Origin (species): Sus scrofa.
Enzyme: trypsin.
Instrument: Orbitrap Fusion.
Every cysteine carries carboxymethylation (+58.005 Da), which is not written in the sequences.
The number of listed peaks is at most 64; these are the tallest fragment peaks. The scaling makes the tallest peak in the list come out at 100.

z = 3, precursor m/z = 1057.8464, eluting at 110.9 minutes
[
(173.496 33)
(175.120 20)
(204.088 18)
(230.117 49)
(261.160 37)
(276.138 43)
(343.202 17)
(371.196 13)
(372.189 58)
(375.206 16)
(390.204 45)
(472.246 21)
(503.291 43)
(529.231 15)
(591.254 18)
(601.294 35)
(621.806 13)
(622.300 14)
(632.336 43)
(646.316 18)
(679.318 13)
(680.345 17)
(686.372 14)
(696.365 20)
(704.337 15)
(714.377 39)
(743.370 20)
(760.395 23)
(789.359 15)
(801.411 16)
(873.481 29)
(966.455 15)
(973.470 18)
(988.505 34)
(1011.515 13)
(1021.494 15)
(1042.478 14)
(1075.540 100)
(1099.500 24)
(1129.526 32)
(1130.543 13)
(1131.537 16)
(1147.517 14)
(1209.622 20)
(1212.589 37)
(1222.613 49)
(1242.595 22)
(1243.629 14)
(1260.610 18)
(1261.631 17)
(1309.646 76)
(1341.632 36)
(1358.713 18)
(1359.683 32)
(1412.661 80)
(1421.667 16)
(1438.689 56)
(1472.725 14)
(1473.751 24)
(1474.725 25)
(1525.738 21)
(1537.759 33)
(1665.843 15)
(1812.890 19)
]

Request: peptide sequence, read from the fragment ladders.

Since the precursor at m/z 1057.8464 has charge 3+, its neutral mass is 3170.517 Da.

y ions in order from the C-terminus, measured from water plus a proton (19.018):
y2 261.160: +242.142 = a gap that could be E + L/I, or K + N
y3 390.204: +129.044 = E
y4 503.291: +113.087 = L/I
y5 632.336: +129.045 = E
y6 760.395: +128.059 = Q
y7 873.481: +113.086 = L/I
y8 988.505: +115.024 = D
y9 1075.540: +87.035 = S
y10 1222.613: +147.073 = F
y11 1309.646: +87.033 = S
y12 1438.689: +129.043 = E
y13 1537.759: +99.070 = V
y15 1812.890: +275.131 = a gap that could be F + Q, or K + M(+15.99)
The last y ion falls 1358.63 short of MH+, which corresponds to an open gap

The b-ion series, read from the N-terminus, with a start of 1.007 (one proton):
b2 230.117: +229.110 = a gap that could be Q + T
b3 343.202: +113.085 = L/I
b4 472.246: +129.044 = E
b5 601.294: +129.048 = E
b6 714.377: +113.083 = L/I
b7 801.411: +87.034 = S
b9 973.470: +172.059 = a gap that could be D + G
b11 1147.517: +174.047 = a gap consistent with S + S
b12 1260.610: +113.093 = L/I
b13 1359.683: +99.073 = V

These singly charged ions give only part of the sequence: (229.110 Da)LEELS(172.059 Da)(174.047 Da)LV(275.131 Da)VESFSDLQELE(242.142 Da). Leu and Ile weigh the same, so both are written L.

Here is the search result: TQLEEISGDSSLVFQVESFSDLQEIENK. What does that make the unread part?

229.110: TQ, 229.106 by calculation
172.059: GD, 172.048 by calculation
174.047: SS, 174.064 by calculation
275.131: FQ, 275.127 by calculation
242.142: NK, 242.138 by calculation
The whole peptide comes to 3170.514 Da, against 3170.517 measured.

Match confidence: near certain, 99%
Marked peaks: {"261.160": "y2", "390.204": "y3", "503.291": "y4", "632.336": "y5", "760.395": "y6", "873.481": "y7", "988.505": "y8", "1075.540": "y9", "1222.613": "y10", "1309.646": "y11", "1438.689": "y12", "1537.759": "y13", "1812.890": "y15", "230.117": "b2", "343.202": "b3", "472.246": "b4", "601.294": "b5", "714.377": "b6", "801.411": "b7", "973.470": "b9", "1147.517": "b11", "1260.610": "b12", "1359.683": "b13", "372.189": "y3-H2O", "743.370": "y6-NH3", "646.316": "y11-H2O^2+", "1421.667": "y12-NH3", "696.365": "b6-H2O", "1042.478": "b10-H2O", "1129.526": "b11-H2O", "1242.595": "b12-H2O", "276.138": "FQ internal", "371.196": "QLE internal", "375.206": "VFQ internal"}